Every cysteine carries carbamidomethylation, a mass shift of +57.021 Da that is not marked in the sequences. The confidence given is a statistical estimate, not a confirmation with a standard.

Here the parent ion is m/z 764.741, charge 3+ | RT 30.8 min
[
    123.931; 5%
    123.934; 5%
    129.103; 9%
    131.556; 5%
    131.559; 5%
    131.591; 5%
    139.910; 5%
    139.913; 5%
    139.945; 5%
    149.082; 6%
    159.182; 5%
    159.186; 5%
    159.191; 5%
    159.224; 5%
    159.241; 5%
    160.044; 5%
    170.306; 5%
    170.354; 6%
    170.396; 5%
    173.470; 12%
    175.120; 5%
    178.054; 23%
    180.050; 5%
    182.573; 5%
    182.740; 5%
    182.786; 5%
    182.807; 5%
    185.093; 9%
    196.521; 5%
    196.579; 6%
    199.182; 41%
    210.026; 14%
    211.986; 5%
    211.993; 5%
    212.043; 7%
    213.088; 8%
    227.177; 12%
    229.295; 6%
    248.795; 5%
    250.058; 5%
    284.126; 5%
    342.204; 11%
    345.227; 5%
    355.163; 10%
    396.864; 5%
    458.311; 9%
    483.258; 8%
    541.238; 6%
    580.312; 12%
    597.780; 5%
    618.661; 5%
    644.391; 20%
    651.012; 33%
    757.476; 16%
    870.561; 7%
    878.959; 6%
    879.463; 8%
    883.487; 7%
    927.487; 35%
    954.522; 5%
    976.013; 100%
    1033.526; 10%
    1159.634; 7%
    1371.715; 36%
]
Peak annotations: 175.120 [y1]; 185.093 [internal-DP-CO]; 199.182 [a2]; 213.088 [internal-DP]; 227.177 [b2]; 284.126 [internal-PGE]; 342.204 [b3]; 345.227 [y3]; 355.163 [internal-PGEA]; 458.311 [y4]; 483.258 [internal-PGEAK]; 580.312 [internal-PPGEAK]; 644.391 [y5]; 651.012 [y17³⁺]; 757.476 [y6]; 870.561 [y7]; 878.959 [y15²⁺]; 879.463 [y15²⁺ iso1]; 927.487 [y16²⁺]; 976.013 [y17²⁺]; 1033.526 [y18²⁺]; 1159.634 [y9]; 1371.715 [y11]
Candidate: IIDPPGEAKPDCEILWLVAR
Estimated confidence: 99%
Calculated mass: 2291.1984 Da; Backbone bonds with an ion: 12 of 19; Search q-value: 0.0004

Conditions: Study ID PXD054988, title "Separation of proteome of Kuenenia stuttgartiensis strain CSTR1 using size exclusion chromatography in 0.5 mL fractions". Sampled organism(s): Candidatus Kuenenia stuttgartensis. Recorded for this sample: run type: fraction series; strain: CSTR1; material: cell extract; extract: size exclusion fraction F18 (0.5 mL); fraction: F18. The sample was digested using trypsin. Precursors were fragmented using HCD; instrument: Orbitrap Fusion.